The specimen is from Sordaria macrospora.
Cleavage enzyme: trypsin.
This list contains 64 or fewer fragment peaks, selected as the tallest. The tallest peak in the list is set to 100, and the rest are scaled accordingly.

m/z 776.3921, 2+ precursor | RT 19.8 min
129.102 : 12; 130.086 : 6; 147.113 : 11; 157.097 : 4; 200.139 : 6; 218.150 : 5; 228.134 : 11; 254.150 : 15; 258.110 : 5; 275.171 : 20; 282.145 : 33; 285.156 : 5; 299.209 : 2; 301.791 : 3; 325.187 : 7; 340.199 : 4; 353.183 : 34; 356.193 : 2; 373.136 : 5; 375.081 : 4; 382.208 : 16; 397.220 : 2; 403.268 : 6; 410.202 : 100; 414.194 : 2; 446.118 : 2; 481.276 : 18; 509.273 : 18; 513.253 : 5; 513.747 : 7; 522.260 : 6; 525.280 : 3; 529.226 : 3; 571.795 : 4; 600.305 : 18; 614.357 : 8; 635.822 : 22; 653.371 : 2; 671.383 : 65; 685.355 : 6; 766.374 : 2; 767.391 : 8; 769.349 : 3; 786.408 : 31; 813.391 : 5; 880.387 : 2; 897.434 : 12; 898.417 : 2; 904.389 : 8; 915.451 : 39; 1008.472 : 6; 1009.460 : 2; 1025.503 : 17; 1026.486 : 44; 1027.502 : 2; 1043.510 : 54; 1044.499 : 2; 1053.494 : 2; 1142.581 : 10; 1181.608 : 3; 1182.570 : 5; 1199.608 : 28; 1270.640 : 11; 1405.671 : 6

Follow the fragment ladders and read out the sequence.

From precursor m/z 776.3921 and charge 2+, the neutral mass comes to 1550.770 Da.

y fragments, read from the C-terminus, starting with one water and one proton (19.018):
y1 147.113: +128.095 = K
y2 218.150: +71.037 = A
y3 275.171: +57.021 = G
y4 403.268: +128.097 = K
y6 614.357: +211.089 = possibly N + P
y7 671.383: +57.026 = G
y8 786.408: +115.025 = D
y9 915.451: +129.043 = E
y10 1043.510: +128.059 = Q
y11 1142.581: +99.071 = V
y12 1199.608: +57.027 = G
y13 1270.640: +71.032 = A
The last y ion falls 281.14 short of MH+, which corresponds to a gap, left open

b series, N-terminal residue first, counted from a proton (1.007):
b(n) 282.145: +281.138 = a gap, left open
b(n) 353.183: +71.038 = A
b(n) 410.202: +57.019 = G
b(n) 509.273: +99.071 = V
b(n) 766.374: +257.101 = possibly A + W, or C(+57.02) + P, or E + Q
b(n) 1405.671: +639.297 = a gap, left open
Spacing between the final b ion and MH+ minus water: 128.10 = K

Sequence with mass gaps: (281.138 Da)AGVQEDG(211.089 Da)KGAK.

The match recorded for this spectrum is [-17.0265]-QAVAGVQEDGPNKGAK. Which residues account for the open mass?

- [-17.0265]-QAV: calculated 281.138, observed 281.138
- PN: calculated 211.096, observed 211.089
Peptide mass: 1550.769 Da (calculated).

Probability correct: 99%
Annotated peaks: 147.113 -> y1 +K, 218.150 -> y2 +A, 275.171 -> y3 +G, 403.268 -> y4 +K, 614.357 -> y6 +PN, 671.383 -> y7 +G, 786.408 -> y8 +D, 915.451 -> y9 +E, 1043.510 -> y10 +Q, 522.260 -> y10 2+, 1142.581 -> y11 +V, 571.795 -> y11 2+, 1199.608 -> y12 +G, 600.305 -> y12 2+, 1270.640 -> y13 +A, 635.822 -> y13 2+, 685.355 -> y14 2+ +V, 282.145 -> b3 +[-17.0265]-QAV, 353.183 -> b4 +A, 410.202 -> b5 +G, 509.273 -> b6 +V, 766.374 -> b8 +QE, 1405.671 -> b15, 129.102 -> y1-H2O, 130.086 -> y1-NH3, 200.139 -> y2-H2O, 897.434 -> y9-H2O, 898.417 -> y9-NH3, 1025.503 -> y10-H2O, 1026.486 -> y10-NH3, 513.253 -> y10-H2O 2+, 513.747 -> y10-NH3 2+, 1182.570 -> y12-NH3, 254.150 -> a3, 325.187 -> a4, 382.208 -> a5, 481.276 -> a6, 767.391 -> precursor-H2O 2+, 157.097 -> int GV, 228.134 -> int VQ, 258.110 -> int QE, 285.156 -> int GVQ, 340.199 -> int PNK, 356.193 -> int AGVQ, 373.136 -> int QED, 397.220 -> int GPNK